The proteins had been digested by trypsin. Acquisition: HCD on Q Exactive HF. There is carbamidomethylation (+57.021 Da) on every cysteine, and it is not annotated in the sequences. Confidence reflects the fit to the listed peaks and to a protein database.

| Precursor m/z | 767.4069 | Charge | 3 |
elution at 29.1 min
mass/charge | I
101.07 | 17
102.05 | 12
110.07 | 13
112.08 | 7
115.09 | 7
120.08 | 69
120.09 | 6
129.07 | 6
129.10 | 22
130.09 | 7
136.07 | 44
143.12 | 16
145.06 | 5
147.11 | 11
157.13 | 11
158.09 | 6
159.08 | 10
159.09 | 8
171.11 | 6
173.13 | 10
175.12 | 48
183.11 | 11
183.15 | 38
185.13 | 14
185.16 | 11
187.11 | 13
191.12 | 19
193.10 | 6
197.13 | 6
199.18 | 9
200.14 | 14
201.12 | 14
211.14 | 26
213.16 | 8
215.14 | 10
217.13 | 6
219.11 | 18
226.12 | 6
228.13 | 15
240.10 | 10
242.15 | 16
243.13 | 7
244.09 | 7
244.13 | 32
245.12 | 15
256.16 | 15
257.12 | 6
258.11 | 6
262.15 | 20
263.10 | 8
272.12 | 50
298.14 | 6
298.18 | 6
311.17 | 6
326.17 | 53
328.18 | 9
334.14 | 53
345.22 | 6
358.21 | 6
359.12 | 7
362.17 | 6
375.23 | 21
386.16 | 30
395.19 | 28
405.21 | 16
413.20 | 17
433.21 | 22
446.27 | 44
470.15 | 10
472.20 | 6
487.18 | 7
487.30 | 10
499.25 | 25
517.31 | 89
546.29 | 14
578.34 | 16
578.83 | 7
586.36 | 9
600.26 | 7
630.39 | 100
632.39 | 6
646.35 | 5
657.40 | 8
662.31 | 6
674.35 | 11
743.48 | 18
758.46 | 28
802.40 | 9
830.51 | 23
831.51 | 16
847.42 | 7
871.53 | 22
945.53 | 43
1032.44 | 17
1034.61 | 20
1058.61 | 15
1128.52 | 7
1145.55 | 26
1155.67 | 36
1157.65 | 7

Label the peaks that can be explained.
175.12 (y1 +R); 262.15 (y2 +S); 375.23 (y3 +I); 446.27 (y4 +A); 517.31 (y5 +A); 630.39 (y6 +L); 743.48 (y7 +L); 830.51 (y8 +S); 945.53 (y9 +D); 1058.61 (y10 +L); 1155.67 (y11 +P); 578.34 (y11^2); 219.11 (b2 +AF); 334.14 (b3 +D); 433.21 (b4 +V); 546.29 (b5 +L); 674.35 (b6 +Q); 802.40 (b7 +Q); 1032.44 (b9 +DD); 1145.55 (b10 +L); 158.09 (y1-17); 245.12 (y2-17); 358.21 (y3-17); 1128.52 (b10-17); 191.12 (a2); 405.21 (a4); 646.35 (a6); 157.13 (internal-LA-28); 173.13 (internal-SL-28); 183.11 (internal-SL-18); 183.15 (internal-LP-28); 185.13 (internal-LA); 185.16 (internal-VL-28); 201.12 (internal-SL); 211.14 (internal-LP); 213.16 (internal-VL); 242.15 (internal-LQ); 244.09 (internal-QD); 257.12 (internal-QQ); 263.10 (internal-FD); 326.17 (internal-DLP); 328.18 (internal-DVL); 359.12 (internal-QDD); 362.17 (internal-FDV); 413.20 (internal-PLDS); 472.20 (internal-QDDL); 487.18 (internal-QQDD); 101.07 (Q immonium); 120.08 (F immonium)

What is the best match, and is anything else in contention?
AFDVLQQDDLPLDSLLAAISR - high

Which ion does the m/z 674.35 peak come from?
The annotation at m/z 674.35 is b6, which stands for the first 6 residues (AFDVLQ), charge 1+.

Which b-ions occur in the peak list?
b2, b3, b4, b5, b6, b7, b9 and b10.

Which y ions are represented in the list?
y1, y2, y3, y4, y5, y6, y7, y8, y9, y10 and y11.

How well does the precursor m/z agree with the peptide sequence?
From the calculated m/z, 767.4093, an error of -3.1 ppm follows.